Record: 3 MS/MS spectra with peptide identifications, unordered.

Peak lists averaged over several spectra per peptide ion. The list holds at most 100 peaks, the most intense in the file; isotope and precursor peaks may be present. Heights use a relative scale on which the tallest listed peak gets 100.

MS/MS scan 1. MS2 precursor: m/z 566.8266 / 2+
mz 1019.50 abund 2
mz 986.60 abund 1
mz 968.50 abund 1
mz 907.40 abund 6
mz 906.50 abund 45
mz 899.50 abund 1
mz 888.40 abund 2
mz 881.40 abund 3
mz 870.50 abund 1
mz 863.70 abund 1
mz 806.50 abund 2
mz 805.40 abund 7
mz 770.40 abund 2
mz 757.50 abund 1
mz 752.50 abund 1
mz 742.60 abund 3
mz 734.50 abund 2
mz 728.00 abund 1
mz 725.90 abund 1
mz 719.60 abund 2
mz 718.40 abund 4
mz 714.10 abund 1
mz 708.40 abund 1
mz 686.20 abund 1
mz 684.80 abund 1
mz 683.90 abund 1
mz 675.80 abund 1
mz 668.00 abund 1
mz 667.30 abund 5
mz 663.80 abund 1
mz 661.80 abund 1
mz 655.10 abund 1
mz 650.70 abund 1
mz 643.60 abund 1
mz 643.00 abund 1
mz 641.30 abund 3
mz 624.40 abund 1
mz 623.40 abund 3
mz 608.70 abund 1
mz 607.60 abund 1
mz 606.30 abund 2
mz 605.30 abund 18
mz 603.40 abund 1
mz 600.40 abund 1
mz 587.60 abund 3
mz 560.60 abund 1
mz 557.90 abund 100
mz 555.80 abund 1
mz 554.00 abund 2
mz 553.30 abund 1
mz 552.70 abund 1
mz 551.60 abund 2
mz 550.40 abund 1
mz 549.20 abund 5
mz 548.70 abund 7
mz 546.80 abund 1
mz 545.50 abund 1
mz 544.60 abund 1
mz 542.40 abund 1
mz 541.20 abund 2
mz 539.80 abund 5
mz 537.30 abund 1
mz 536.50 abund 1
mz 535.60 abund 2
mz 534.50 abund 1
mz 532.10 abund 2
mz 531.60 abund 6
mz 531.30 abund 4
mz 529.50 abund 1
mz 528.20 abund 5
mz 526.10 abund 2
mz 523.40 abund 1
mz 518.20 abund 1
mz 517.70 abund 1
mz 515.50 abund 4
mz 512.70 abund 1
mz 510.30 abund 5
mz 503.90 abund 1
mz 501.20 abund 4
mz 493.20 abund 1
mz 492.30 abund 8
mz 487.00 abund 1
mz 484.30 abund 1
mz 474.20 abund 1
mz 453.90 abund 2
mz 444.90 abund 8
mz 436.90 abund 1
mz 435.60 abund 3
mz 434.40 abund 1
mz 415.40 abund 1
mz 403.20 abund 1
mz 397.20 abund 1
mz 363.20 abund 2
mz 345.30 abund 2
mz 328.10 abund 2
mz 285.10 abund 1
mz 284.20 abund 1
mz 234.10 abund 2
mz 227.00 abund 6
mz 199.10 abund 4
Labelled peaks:
199.10,a2
227.00,b2
234.10,y2
492.30,y4
493.20,y4 M+1
528.20,b5
557.90,prec-H2O^2
605.30,y5
606.30,y5 M+1
623.40,b6-H2O
624.40,b6-H2O M+1
641.30,b6
718.40,y6
719.60,y6 M+1
770.40,b7
805.40,y7
806.50,y7 M+1
881.40,b8-H2O
906.50,y8
907.40,y8 M+1
Candidate: ILTSLIEESK
Estimated probability: 99%
Calculated monoisotopic mass: 1131.6387 Da
Backbone bonds with an ion: 7 of 9
Species: Schizosaccharomyces pombe
Order not fixed by the main ion series: S9-K10

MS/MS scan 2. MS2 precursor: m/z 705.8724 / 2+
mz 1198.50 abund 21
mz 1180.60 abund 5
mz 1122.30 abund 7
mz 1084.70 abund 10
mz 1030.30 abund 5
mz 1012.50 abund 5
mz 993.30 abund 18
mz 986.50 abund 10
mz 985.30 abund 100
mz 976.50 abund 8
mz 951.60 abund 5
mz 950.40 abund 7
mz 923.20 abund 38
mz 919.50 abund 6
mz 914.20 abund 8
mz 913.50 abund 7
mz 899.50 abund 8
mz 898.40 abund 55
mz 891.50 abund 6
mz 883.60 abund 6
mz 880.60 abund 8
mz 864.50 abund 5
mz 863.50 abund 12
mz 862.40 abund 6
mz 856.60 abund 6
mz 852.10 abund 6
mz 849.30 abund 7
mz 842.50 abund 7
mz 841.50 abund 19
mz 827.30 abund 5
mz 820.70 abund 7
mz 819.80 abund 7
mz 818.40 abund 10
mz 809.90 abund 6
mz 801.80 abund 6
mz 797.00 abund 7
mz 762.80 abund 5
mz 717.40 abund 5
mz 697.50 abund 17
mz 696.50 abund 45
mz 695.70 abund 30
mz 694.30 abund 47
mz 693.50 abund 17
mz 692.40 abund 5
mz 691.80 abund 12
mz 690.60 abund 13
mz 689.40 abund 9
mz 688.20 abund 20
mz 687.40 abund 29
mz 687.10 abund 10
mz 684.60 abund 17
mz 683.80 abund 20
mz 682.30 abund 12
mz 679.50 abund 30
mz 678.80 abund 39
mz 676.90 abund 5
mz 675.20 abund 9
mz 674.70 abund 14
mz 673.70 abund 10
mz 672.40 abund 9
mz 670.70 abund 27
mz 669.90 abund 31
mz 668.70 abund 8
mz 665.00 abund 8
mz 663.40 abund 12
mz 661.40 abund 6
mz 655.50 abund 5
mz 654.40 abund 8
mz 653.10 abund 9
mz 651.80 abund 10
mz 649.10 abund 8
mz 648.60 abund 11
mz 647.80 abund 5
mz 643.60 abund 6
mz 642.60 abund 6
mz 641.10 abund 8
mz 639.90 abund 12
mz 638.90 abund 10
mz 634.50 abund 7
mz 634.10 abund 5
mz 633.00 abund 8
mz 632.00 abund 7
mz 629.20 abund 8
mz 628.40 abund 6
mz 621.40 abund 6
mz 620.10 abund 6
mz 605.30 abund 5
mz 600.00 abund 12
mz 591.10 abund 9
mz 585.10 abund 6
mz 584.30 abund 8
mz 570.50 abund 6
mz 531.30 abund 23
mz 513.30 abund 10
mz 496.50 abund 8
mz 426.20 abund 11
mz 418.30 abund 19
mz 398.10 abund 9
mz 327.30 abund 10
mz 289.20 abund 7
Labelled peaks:
289.20,y2
327.30,b3
398.10,a4
418.30,y3
426.20,b4
513.30,b5
531.30,y4
600.00,y10^2
694.30,y5
696.50,prec-H2O^2
717.40,b7
841.50,y6
842.50,y6 M+1
862.40,b8-H2O
880.60,b8
898.40,y7
899.50,y7 M+1
976.50,b9-NH3
985.30,y8
993.30,b9
1084.70,y9
1180.60,y10-H2O
1198.50,y10
Candidate: LVNVSGFYIENR
Estimated probability: 99%
Calculated monoisotopic mass: 1409.7303 Da
Backbone bonds with an ion: 9 of 11
Species: Schizosaccharomyces pombe
Order not fixed by the main ion series: L1-V2, N11-R12

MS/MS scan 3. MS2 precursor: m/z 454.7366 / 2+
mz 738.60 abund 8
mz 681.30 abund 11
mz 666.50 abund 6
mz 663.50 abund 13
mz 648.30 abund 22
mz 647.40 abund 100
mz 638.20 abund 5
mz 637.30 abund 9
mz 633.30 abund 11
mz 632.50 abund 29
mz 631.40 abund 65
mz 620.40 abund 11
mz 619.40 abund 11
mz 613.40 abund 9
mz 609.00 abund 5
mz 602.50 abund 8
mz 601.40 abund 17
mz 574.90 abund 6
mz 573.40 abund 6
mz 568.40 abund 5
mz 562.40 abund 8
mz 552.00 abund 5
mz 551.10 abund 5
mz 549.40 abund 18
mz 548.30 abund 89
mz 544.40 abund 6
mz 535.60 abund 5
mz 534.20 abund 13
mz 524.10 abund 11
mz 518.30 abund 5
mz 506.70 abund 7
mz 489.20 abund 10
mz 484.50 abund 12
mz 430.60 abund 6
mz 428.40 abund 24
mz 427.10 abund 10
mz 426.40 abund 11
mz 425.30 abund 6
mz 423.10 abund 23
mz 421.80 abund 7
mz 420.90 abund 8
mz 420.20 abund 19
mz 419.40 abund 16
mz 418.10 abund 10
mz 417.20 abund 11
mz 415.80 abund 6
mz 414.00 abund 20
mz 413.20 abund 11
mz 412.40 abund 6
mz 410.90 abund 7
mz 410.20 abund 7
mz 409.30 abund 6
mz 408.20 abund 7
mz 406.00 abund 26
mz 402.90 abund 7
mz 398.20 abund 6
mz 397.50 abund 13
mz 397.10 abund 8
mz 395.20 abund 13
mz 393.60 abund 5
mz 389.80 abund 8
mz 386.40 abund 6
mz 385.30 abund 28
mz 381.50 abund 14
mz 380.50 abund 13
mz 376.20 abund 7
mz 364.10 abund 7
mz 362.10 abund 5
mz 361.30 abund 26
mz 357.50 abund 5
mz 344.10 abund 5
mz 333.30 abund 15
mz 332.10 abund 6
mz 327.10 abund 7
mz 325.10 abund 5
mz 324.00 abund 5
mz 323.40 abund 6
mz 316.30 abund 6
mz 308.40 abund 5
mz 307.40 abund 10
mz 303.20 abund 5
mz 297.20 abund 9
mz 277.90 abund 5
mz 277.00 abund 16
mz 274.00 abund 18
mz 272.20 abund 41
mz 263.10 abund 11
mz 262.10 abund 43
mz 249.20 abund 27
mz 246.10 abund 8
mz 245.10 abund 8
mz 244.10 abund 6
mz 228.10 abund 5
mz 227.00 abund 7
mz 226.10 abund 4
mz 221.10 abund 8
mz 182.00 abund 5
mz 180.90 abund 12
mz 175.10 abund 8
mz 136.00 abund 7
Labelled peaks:
136.00,imm(Y)
175.10,y1
244.10,b2-H2O
245.10,b2-NH3
262.10,b2
272.20,y2
344.10,b3-NH3
361.30,b3
362.10,b3 M+1
385.30,y3
386.40,y3 M+1
548.30,y4
549.40,y4 M+1
619.40,b5-H2O
637.30,b5
638.20,b5 M+1
647.40,y5
648.30,y5 M+1
Candidate: NM[Oxidation]VYIPR
Estimated probability: 99%
Calculated monoisotopic mass: 907.4586 Da
Backbone bonds with an ion: 5 of 6
Species: Schizosaccharomyces pombe
Order not fixed by the main ion series: N1-M2

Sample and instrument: The analysed material came from Schizosaccharomyces pombe. Precursors were fragmented using CID. Fragment m/z values are accurate only to about 0.5.